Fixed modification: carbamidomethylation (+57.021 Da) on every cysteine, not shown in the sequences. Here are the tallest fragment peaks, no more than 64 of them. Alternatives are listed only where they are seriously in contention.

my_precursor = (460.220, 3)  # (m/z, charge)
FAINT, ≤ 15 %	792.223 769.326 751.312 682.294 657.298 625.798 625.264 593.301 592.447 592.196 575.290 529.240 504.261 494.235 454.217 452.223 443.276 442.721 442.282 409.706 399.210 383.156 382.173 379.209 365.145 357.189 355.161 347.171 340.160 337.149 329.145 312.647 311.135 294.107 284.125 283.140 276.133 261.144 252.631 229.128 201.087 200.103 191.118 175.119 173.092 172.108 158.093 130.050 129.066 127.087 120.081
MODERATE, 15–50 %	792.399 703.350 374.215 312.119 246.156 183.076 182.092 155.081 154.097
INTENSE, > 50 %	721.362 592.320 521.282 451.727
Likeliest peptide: QNRQDGSVDFGR - 0.90
Theoretical neutral mass: 1377.6385 Da | Backbone bonds with an ion: 6 of 11 | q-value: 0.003 | Protein: Fibrinogen beta chain (FGB, P02675) | Position in protein: 283-294 | Species: Homo sapiens | Specificity: one end was not made by the enzyme | Order taken from the database: N2-R3, Q4-S7, F10-G11
Fragment annotation: 175.119 is y1 | 379.209 is y3 | 494.235 is y4 | 593.301 is y5 | 625.798 is y11^2+ | 399.210 is b3 | 158.093 is y1-17 | 575.290 is y5-18 | 625.264 is b5-17 | 312.647 is b5-18^2+ | 682.294 is b6-17 | 769.326 is b7-17 | 454.217 is parent-18^3+ | 120.081 is imm. F

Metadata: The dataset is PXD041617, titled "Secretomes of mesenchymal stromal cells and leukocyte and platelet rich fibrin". Species: Homo sapiens. The proteins underwent trypsin digestion. Instrument used: LTQ Orbitrap Elite. Fragmentation used: HCD.